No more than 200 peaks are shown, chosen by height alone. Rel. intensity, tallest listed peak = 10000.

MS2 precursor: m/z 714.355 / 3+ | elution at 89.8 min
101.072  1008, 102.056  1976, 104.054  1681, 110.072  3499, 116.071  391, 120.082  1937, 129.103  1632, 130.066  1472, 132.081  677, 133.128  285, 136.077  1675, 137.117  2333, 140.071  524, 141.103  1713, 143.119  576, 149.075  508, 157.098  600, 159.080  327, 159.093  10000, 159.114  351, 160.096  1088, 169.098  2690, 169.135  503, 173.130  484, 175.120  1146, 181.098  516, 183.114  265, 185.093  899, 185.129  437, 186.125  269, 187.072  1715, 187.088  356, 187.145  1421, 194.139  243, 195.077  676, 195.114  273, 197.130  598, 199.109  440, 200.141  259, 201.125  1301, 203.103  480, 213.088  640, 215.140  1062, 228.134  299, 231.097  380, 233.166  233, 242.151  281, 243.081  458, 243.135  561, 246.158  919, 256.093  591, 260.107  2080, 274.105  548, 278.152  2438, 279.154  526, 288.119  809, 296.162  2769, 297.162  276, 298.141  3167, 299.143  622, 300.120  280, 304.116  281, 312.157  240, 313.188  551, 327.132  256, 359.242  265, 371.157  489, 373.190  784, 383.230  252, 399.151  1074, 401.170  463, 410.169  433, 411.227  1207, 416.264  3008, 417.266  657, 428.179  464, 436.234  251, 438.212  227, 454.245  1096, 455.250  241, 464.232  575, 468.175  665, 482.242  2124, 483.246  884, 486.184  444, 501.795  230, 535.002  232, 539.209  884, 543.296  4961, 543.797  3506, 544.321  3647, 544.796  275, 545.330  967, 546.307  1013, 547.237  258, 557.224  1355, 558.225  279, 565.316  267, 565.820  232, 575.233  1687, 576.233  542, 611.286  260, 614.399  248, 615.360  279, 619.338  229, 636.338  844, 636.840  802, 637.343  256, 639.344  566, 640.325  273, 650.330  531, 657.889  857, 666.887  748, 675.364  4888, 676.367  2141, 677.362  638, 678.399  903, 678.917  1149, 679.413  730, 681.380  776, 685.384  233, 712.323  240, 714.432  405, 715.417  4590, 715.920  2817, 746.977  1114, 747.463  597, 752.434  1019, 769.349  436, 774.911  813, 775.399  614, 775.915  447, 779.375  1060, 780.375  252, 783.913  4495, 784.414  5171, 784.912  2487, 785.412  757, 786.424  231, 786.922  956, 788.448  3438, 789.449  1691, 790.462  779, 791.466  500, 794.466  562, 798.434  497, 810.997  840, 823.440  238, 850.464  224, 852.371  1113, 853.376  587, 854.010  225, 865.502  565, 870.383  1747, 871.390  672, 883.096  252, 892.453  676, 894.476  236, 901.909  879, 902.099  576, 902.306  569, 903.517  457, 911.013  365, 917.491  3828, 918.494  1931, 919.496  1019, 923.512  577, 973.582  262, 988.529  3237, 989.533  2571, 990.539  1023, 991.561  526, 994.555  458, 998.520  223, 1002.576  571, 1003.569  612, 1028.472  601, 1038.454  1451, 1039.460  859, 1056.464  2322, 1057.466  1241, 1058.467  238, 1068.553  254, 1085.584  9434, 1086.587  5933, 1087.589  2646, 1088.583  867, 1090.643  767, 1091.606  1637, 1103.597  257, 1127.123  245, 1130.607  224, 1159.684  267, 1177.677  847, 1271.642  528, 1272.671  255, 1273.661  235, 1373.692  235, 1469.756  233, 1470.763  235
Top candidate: ETGESAPPTWPAELMQGLAR
Probability correct: 99%
Also possible: none close
Mods: none | Chemical formula: C93H145N25O31S | Bonds covered: 16 of 19 | Protein match: Suppressor of fused homolog (SUFU, Q9UMX1) | Residues: 127-146 | Neutral mass: 2140.043 Da | Stretches of unproven order: E1-T2, E4-A6
Ions assigned:
y1	175.120
y2	246.158
y3	359.242
y4	416.264
y5	544.321
y6	675.364
y7	788.448
y8	917.491
y9	988.529
y10	1085.584
y10++	543.296
y11++	636.338
y13	1469.756
y14++	783.913
b2	231.097
b3	288.119
b6	575.233
b8	769.349
b9	870.383
b10	1056.464
y10-NH3	1068.553
y14-H2O++	774.911
y14-NH3++	775.399
b2-H2O	213.088
b4-H2O	399.151
b5-H2O	486.184
b6-H2O	557.224
b9-H2O	852.371
b10-H2O	1038.454
a1	102.056
a2	203.103
a6	547.237
a10	1028.472
int. AP-CO	141.103
int. AP	169.098
int. PT-H2O	181.098
int. LA	185.129
int. GE	187.072
int. PP	195.114
int. PT	199.109
int. EL-CO	215.140
int. GLA	242.151
int. EL	243.135
int. GES-H2O	256.093
int. MQ	260.107
int. GES	274.105
int. PPT-H2O	278.152
int. PPT	296.162
int. PAE	298.141
int. LMQ	373.190
int. PAEL	411.227
int. PPTW	482.242
int. PPTWPA	650.330
immonium Q	101.072
immonium M	104.054
immonium W	159.093
immonium W isotope	160.096
int. PPT-H2O isotope	279.154
int. PPT isotope	297.162
int. PAE isotope	299.143
y4 isotope	417.266
int. PPTW isotope	483.246
y10++ isotope	543.797
b6-H2O isotope	558.225
b6 isotope	576.233
y11++ isotope	636.840
y11++ 2nd isotope	637.343
y6 isotope	676.367
y14++ isotope	784.414
y14++ 2nd isotope	784.912
y14++ 3rd isotope	785.412
y7 isotope	789.449
b9-H2O isotope	853.376
b9 isotope	871.390
y8 isotope	918.494
y8 2nd isotope	919.496
y9 isotope	989.533
y9 2nd isotope	990.539
b10-H2O isotope	1039.460
b10 isotope	1057.466
b10 2nd isotope	1058.467
y10 isotope	1086.587
y10 2nd isotope	1087.589
y10 3rd isotope	1088.583
y13 isotope	1470.763

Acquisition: The biological source of the sample is Homo sapiens. Peptides were generated by digestion with trypsin. The method of fragmentation was HCD.